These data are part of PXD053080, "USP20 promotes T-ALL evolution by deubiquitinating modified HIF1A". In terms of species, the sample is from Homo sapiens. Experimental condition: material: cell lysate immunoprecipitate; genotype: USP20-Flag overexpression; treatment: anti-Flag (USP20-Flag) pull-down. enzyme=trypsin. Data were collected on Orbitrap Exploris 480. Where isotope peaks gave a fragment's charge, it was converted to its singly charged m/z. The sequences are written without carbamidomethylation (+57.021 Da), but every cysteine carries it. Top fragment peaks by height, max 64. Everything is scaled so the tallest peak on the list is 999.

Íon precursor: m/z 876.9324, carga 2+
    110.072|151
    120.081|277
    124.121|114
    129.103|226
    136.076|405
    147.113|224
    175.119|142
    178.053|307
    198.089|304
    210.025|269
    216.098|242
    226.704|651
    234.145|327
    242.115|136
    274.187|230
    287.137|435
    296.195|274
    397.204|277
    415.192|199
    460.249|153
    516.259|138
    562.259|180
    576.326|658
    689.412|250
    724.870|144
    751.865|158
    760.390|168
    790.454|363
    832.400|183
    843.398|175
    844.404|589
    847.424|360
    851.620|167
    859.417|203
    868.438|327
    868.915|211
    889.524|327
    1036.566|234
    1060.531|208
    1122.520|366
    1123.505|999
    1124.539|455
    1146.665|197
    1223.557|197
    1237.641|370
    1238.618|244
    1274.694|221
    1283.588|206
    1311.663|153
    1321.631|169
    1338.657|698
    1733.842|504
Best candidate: GSAAQTNSM(ox)VTLGCLVK (confident, 99%)
Molecular formula: C71H125N21O26S2
Mass error: -2.5 ppm
Backbone bonds with an ion: 10 of 16
Neutral mass: 1751.850 Da
Stretches of unproven order: G1-A3, N7-S8, G13-V16
Marked peaks: {"147.113": "y1", "576.326": "y5", "689.412": "y6", "790.454": "y7", "889.524": "y8", "1036.566": "y9", "1237.641": "y11", "1338.657": "y12", "216.098": "b3", "287.137": "b4", "415.192": "b5", "129.103": "y1-H2O", "1274.694": "y12-CH4SO", "1321.631": "y12-NH3", "724.870": "y13-H2O^2", "760.390": "y14-H2O^2", "198.089": "b3-H2O", "868.438": "parent-NH3^2"}